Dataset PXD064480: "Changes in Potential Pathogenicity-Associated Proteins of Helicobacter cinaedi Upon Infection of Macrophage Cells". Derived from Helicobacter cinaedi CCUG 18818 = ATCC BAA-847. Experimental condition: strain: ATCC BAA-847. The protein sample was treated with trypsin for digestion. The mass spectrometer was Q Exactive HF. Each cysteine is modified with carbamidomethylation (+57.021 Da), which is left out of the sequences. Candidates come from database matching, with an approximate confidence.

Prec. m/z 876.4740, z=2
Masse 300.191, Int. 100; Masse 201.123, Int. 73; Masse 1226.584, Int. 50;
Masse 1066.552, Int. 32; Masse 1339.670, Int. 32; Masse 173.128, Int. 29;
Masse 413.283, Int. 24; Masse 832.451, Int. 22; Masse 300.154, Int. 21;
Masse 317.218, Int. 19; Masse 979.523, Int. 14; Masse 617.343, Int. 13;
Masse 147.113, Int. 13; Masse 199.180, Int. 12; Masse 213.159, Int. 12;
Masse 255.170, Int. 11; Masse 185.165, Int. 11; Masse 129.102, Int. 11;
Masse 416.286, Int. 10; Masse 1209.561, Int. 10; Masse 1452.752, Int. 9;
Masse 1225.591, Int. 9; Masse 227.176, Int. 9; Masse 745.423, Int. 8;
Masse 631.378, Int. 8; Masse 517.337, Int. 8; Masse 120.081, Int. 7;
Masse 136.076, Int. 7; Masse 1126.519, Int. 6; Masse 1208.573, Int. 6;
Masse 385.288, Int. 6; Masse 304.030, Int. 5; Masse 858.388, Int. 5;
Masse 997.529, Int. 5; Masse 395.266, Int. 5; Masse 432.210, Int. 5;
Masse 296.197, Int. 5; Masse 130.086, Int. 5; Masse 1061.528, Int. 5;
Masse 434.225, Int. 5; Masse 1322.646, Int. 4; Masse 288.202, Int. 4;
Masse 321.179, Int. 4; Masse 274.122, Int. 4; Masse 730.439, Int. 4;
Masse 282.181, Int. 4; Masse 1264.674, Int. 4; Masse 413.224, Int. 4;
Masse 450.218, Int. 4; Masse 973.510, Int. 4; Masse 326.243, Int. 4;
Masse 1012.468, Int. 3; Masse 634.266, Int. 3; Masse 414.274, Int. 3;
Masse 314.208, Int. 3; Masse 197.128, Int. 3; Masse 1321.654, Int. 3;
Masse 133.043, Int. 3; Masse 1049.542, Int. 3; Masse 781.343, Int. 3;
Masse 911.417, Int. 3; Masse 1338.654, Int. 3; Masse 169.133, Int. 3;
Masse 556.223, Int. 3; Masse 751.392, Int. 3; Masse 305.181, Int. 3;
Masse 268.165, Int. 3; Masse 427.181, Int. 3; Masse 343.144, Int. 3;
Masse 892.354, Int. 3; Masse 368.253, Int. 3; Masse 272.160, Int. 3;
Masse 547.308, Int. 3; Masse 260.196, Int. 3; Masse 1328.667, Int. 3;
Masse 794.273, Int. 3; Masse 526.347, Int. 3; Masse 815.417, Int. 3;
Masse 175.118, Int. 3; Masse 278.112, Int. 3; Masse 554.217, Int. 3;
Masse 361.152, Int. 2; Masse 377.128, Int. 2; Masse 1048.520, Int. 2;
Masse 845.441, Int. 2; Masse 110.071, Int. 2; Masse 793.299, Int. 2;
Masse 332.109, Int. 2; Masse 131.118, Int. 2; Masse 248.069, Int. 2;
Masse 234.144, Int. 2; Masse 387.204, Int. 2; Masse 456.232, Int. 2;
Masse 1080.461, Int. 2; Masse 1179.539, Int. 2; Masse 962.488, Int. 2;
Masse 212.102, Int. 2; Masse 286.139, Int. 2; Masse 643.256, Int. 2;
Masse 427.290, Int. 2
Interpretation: SLVIICSFSNNTVGLK
Match confidence: confident
Mass error: +2.7 ppm | Share of listed intensity explained: 67% | Bond coverage: 14 of 15
Fragment ions: imm F = 120.08; y1-H2O+ = 129.10; y1-NH3+ = 130.09; imm C(cam) = 133.04; y1+ = 147.11; a2+ = 173.13; internal LV-CO = 185.17; internal II-CO = 199.18; b2+ = 201.12; internal LV = 213.16; internal II = 227.18; internal CS = 248.07; y2+ = 260.20; internal IC = 274.12; b3-H2O+ = 282.18; b3+ = 300.19; y3+ = 317.22; internal LVI = 326.24; internal ICS-H2O = 343.14; internal ICS = 361.15; internal IIC = 387.20; b4-H2O+ = 395.27; y4+ = 416.29; y5+ = 517.34; y6+ = 631.38; y7+ = 745.42; y8+ = 832.45; y9-NH3+ = 962.49; y9+ = 979.52; y10+ = 1066.55; y11-H2O+ = 1208.57; y11-NH3+ = 1209.56; y11+ = 1226.58; y12-H2O+ = 1321.65; y12-NH3+ = 1322.65; y12+ = 1339.67; y13+ = 1452.75